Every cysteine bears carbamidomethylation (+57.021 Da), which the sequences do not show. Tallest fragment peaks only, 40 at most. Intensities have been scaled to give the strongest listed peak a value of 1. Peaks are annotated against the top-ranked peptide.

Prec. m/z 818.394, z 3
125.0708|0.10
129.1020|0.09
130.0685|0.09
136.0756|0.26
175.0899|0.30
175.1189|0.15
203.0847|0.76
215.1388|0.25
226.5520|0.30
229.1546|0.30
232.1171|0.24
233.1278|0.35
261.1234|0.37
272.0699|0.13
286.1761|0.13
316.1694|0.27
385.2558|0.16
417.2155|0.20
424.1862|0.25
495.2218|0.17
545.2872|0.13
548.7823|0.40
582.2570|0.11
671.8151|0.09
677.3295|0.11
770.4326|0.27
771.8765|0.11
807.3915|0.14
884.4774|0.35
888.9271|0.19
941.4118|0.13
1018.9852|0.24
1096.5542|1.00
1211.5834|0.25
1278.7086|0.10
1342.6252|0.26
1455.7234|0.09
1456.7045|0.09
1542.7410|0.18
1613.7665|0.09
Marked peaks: [(175.1189, "y1 +R"), (385.2558, "y3 +PI"), (545.2872, "y4 +C"), (770.4326, "y6 +PK"), (884.4774, "y7 +N"), (1096.5542, "y9 +PD"), (548.7823, "y9 2+"), (1211.5834, "y10 +D"), (1342.6252, "y11 +M"), (671.8151, "y11 2+"), (1542.7410, "y13 +SL"), (771.8765, "y13 2+"), (1613.7665, "y14 +A"), (807.3915, "y14 2+"), (888.9271, "y15 2+ +Y"), (1018.9852, "y17 2+ +PY"), (203.0847, "b2 +MA"), (316.1694, "b3 +I"), (417.2155, "b4 +T"), (677.3295, "b6 +PY"), (175.0899, "a2"), (215.1388, "IT internal"), (233.1278, "PY-CO internal"), (261.1234, "PY internal"), (286.1761, "AIT internal"), (424.1862, "PYY internal"), (495.2218, "PYYA internal"), (582.2570, "PYYAS internal"), (136.0756, "imm(Y)")]
Putative IDs: {"MAITPYYASLMDPDNPKCPIR": "very strong"}
Chemical formula: C108H169N27O32S3 | Calculated mass: 2452.1589 Da | Intensity explained: 82% | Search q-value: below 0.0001 | From protein: L-lysine 2,3-aminomutase (Ferpe_0541, H9UAY6) | Residues: 59-79 | Measured neutral mass: 2452.160 Da | Order taken from the database: M1-A2, P5-Y6, S9-L10, P13-D14, P16-K17, P19-I20

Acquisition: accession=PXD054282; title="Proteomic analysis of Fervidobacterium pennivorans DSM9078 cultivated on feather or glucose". Organism: Fervidobacterium pennivorans DSM 9078. Conditions of this sample: strain: DSM 9078; genome: CP003260. enzyme=trypsin. The spectra were recorded on Orbitrap Exploris 480.